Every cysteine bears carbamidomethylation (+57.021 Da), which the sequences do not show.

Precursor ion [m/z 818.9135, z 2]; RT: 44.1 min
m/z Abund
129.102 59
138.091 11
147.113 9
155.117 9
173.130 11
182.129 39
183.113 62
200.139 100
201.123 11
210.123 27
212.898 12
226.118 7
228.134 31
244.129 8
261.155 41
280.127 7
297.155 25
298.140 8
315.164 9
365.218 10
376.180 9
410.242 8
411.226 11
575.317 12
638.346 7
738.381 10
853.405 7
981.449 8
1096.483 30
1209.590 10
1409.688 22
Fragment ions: 147.11 is y1, 261.16 is y2, 376.18 is y3, 575.32 is y5, 738.38 is y6, 853.41 is y7, 981.45 is y8, 1096.48 is y9, 1209.59 is y10, 1409.69 is y12, 228.13 is b2, 315.16 is b3, 129.10 is y1-H2O, 244.13 is y2-NH3, 210.12 is b2-H2O, 297.16 is b3-H2O, 298.14 is b3-NH3, 410.24 is b4-H2O, 411.23 is b4-NH3, 638.35 is b6-H2O, 200.14 is a2, 173.13 is int. SL-CO, 183.11 is int. SL-H2O, 201.12 is int. SL
Best hit: QVSLLDQDYAKDNK
Probability: 0.99
Calculated monoisotopic mass: 1635.8104 Da
Error: +1.2 ppm
Bonds covered: 11 of 13
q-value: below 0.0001
Neutral mass: 1635.812 Da

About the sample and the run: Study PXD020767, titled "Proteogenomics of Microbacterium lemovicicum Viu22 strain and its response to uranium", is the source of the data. Taxon: Microbacterium sp. LEw-1055. Digest: trypsin. MS used: Q Exactive HF.